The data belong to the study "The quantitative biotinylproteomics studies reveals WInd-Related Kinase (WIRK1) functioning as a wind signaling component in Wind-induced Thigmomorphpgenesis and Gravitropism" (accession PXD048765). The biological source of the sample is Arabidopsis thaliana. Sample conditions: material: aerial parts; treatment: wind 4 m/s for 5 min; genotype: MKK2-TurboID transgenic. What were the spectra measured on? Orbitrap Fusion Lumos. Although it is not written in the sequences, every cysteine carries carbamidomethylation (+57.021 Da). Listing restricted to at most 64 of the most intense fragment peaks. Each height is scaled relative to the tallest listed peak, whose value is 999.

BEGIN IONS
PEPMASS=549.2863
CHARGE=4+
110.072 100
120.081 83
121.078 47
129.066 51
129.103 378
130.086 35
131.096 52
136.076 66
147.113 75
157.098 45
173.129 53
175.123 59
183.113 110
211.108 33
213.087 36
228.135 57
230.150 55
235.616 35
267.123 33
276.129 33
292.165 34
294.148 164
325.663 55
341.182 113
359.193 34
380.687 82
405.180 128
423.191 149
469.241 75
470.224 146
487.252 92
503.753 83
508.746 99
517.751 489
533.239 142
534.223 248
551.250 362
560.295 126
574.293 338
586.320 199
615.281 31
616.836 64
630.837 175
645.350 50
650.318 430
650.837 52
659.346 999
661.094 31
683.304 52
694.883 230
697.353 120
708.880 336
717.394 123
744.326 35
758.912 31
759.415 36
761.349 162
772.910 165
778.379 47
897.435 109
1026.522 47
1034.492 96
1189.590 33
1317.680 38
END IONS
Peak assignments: 147.11 = y1 +K, 294.15 = y2 +M[Oxidation], 423.19 = y3 +E, 551.25 = y4 +Q, 276.13 = y4++, 650.32 = y5 +V, 325.66 = y5++, 778.38 = y6 +Q, 292.17 = b2 +KY, 683.30 = b5 +FED, 897.44 = b7 +LT, 1034.49 = b8 +H, 517.75 = b8++, 574.29 = b9++ +L, 630.84 = b10++ +L, 1317.68 = b11 +G, 659.35 = b11++, 708.88 = b12++ +V, 772.91 = b13++ +Q, 129.10 = y1-H2O, 130.09 = y1-NH3, 230.15 = y2-CH4SO, 359.19 = y3-CH4SO, 405.18 = y3-H2O, 487.25 = y4-CH4SO, 533.24 = y4-H2O, 534.22 = y4-NH3, 267.12 = y4-H2O++, 586.32 = y5-CH4SO, 761.35 = y6-NH3, 380.69 = y6-H2O++, 508.75 = b8-H2O++, 650.84 = b11-NH3++, 157.10 = int GV, 228.14 = int VQ, 110.07 = H immonium, 120.08 = F immonium, 136.08 = Y immonium
Proposed peptides:
* KYFEDLTHLLGVQVQEM[Oxidation]K: very high, 99%
Monoisotopic mass: 2193.1140 Da
Precursor error: +1.0 ppm
Bonds covered: 13 of 17
Protein: Peroxisomal membrane protein PEX14 (PEX14, Q9FXT6)
Position in protein: 240-257
Organism: Arabidopsis thaliana
Precursor neutral mass: 2193.116 Da